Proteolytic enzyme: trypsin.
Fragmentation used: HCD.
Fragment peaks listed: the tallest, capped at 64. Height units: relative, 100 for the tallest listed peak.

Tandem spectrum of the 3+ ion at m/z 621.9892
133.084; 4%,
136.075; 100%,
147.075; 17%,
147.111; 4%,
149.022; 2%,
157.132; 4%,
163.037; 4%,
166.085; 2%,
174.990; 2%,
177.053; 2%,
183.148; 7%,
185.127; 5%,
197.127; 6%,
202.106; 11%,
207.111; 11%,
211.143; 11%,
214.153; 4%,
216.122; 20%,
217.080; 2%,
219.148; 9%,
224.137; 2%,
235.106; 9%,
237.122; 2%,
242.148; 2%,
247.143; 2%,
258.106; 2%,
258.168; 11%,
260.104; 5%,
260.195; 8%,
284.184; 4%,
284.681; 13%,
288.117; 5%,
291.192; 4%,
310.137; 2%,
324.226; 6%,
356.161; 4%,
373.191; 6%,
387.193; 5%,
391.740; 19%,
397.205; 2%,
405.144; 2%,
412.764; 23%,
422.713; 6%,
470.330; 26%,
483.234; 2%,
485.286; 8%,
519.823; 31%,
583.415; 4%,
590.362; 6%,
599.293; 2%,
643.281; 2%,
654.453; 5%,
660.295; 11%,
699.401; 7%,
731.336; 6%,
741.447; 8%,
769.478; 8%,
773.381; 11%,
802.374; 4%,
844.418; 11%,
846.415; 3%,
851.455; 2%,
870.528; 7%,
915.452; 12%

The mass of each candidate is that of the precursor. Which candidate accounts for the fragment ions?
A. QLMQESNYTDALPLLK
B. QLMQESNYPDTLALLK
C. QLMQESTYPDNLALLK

Option A. Looking at matched b and y ions, we get 9 for A, 5 for B and 4 for C.

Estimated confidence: 99%
Fragment ions: 136.075 (immonium Y), 147.111 (y1), 214.153 (a2), 224.137 (b2-H2O), 242.148 (b2), 260.195 (y2), 288.117 (internal TDA), 324.226 (internal LPL), 356.161 (b3-NH3), 373.191 (b3), 397.205 (internal DALP), 470.330 (y4), 483.234 (b4-H2O), 583.415 (y5), 654.453 (y6), 769.478 (y7), 870.528 (y8)